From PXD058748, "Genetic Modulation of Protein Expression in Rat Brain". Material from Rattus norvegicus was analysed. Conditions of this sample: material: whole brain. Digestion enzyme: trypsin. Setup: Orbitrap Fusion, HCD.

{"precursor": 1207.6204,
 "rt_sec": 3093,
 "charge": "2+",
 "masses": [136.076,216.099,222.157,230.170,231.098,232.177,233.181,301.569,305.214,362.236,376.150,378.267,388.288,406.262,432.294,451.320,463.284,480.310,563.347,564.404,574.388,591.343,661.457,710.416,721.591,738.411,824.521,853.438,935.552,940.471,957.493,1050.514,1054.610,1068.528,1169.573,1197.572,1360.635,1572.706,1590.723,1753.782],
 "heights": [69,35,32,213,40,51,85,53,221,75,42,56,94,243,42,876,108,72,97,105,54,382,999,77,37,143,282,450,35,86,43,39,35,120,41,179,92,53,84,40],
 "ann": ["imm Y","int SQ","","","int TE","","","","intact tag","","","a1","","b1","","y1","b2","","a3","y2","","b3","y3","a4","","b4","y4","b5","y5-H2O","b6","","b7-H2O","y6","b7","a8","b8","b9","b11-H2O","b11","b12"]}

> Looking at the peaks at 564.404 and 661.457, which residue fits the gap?
They sit 97.053 apart, and that matches proline (P) (residue mass 97.053).

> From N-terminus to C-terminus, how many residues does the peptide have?
A total of 15 residues.

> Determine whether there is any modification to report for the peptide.
Yes, it is modified: a TMTpro tag on the N-terminus and a TMTpro tag on K15.

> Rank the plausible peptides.
[TMTpro]-TGQFDSQEYTEYPLK[TMTpro] [99%]

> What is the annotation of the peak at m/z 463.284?
m/z 463.284: b2, the first 2 residues (TG), charge 1+.

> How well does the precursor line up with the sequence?
The calculated value is m/z 1207.6222, and the resulting error is -1.5 ppm.

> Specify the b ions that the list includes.
b1, b2, b3, b4, b5, b6, b7, b8, b9, b11 and b12.